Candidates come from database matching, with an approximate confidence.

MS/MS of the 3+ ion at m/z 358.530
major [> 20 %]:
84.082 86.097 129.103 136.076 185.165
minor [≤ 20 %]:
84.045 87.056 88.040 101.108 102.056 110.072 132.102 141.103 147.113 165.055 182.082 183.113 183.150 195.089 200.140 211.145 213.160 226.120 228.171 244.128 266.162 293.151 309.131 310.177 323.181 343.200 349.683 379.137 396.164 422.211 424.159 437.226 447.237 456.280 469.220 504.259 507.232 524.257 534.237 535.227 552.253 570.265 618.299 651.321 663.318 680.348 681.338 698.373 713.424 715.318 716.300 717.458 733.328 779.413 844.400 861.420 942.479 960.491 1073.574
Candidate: LVKDNGHKY
Match confidence: 99%
Formula: C48H76N14O14
Theoretical neutral mass: 1072.5665 Da
Matched intensity: 68%
Bonds covered: 8 of 8
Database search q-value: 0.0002
Observed mass: 1072.568 Da
Order not shown by the fragments: none
Fragment assignments: immonium K-NH3 84.082, immonium L/I 86.097, immonium N 87.056, immonium D 88.040, immonium K 101.108, immonium H 110.072, immonium Y 136.076, y1 182.082, a2 185.165, int. GH 195.089, b2 213.160, int. VK 228.171, int. KD 244.128, int. HK 266.162, y2-NH3 293.151, int. NGH 309.131, y2 310.177, int. GHK 323.181, int. VKD 343.200, y7-H2O++ 422.211, int. DNGH 424.159, int. NGHK 437.226, y3 447.237, b4 456.280, y4 504.259, y5 618.299, y6-H2O 715.318, y6-NH3 716.300, y6 733.328, y7-NH3 844.400, y7 861.420, y8-H2O 942.479, y8 960.491, parent 1073.574

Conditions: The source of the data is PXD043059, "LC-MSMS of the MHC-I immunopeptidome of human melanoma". Derived from Homo sapiens. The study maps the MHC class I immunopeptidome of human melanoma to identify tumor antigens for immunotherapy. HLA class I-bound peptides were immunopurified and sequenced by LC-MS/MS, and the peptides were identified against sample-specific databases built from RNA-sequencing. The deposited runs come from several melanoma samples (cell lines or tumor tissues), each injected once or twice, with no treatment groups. Sample conditions: extract: MHC class I immunoprecipitated peptides. Digestion protocol: none (no protease). Data were collected on orbitrap.